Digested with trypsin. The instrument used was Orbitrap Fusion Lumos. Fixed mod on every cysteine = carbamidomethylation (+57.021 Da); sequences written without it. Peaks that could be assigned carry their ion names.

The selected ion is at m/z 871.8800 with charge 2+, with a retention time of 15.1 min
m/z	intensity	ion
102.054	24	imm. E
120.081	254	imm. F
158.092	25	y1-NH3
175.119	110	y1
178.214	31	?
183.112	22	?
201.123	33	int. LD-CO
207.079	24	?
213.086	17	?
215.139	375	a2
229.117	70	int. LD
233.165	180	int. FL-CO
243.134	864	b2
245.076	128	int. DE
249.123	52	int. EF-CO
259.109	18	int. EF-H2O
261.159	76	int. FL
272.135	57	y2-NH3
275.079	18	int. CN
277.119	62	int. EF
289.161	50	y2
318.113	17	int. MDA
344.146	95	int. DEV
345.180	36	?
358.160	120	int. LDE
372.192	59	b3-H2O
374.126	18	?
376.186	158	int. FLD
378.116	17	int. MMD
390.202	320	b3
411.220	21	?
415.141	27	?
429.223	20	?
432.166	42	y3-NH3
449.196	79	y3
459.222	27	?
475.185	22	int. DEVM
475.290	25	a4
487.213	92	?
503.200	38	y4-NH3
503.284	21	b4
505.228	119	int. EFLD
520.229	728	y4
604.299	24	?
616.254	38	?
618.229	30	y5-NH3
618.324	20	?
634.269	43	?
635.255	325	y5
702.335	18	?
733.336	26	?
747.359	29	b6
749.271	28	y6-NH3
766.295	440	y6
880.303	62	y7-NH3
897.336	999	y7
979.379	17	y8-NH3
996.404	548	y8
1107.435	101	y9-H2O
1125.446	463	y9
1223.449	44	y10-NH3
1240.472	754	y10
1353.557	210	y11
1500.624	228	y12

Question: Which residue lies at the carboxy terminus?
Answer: R = arginine.

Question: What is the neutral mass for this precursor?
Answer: Result 1741.745 Da; calc: (m/z − 1.00728) × 2.

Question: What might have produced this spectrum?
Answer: IEFLDEVMMDACNR
Probability: 99%